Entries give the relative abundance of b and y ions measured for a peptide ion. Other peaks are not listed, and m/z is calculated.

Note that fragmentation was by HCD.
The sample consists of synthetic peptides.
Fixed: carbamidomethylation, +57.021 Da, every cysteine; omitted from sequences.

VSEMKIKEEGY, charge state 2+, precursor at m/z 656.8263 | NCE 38
182.081/94 = y1
187.108/52 = b2
239.103/73 = y2
316.150/36 = b3
368.145/5 = y3
433.735/10 = y7++
447.191/8 = b4
497.188/8 = y4
499.255/15 = y8++
575.286/15 = b5
607.292/48 = y10++
625.283/100 = y5
688.370/21 = b6
738.367/62 = y6
866.462/64 = y7
997.502/36 = y8
1126.545/14 = y9
1213.577/14 = y10

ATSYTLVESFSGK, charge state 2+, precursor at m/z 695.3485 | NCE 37
147.113/16 = y1
173.092/41 = b2
204.134/45 = y2
260.124/3 = b3
291.166/92 = y3
423.187/2 = b4
438.235/51 = y4
524.235/3 = b5
525.267/95 = y5
654.309/90 = y6
753.378/100 = y7
866.462/62 = y8
967.509/65 = y9
1130.573/16 = y10
1217.605/18 = y11

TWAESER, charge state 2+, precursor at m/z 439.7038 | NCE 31
175.119/9 = y1
288.134/14 = b2
304.162/1 = y2
359.171/1 = b3
391.194/10 = y3
520.236/14 = y4
575.246/1 = b5
591.273/100 = y5
777.353/5 = y6

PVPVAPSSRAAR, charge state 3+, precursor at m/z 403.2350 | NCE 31
175.119/13 = y1
197.128/18 = b2
372.709/8 = y7++
408.228/27 = y8++
457.762/17 = y9++
506.288/100 = y10++
555.823/7 = y11++
744.411/3 = y7
815.448/2 = y8

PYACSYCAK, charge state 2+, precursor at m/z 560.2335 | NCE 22
147.113/4 = y1
218.150/3 = y2
261.123/43 = b2
332.160/17 = b3
378.181/4 = y3
394.657/1 = y6++
430.175/1 = y7++
492.191/7 = b4
511.707/8 = y8++
541.244/5 = y4
579.223/2 = b5
628.276/12 = y5
742.286/1 = b6
788.307/27 = y6
859.344/100 = y7
902.317/2 = b7
973.354/3 = b8
1022.407/36 = y8